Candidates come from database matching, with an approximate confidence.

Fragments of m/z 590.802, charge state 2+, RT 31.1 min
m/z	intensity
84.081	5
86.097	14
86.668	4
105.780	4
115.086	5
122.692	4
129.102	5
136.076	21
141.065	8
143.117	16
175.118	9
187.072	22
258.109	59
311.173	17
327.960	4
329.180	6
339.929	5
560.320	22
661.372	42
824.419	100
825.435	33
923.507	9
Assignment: ADAVYTGLNTR
Confidence in the match: very strong
Monoisotopic mass: 1179.5884 Da; Intensity explained: 78%; Bond coverage: 6 of 10; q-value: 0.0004; Source protein: High affinity immunoglobulin epsilon receptor subunit gamma (Fcer1g, P20491); Protein positions: 61-71; Residues whose order the peaks leave open: A1-D2, G7-T10
Fragment ions:
- y1, 175.118
- y5, 560.320
- y6, 661.372
- y7, 824.419
- y8, 923.507
- b2, 187.072
- b3, 258.109
- internal LNT-H2O, 311.173
- internal LNT, 329.180
- imm L/I, 86.097
- imm Y, 136.076

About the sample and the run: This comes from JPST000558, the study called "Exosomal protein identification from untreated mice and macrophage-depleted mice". Sample organism: Mus musculus. Experimental condition: material: plasma-derived exosomes; treatment: macrophage depletion. Digestion: trypsin. Mass spectrometer used: Q Exactive.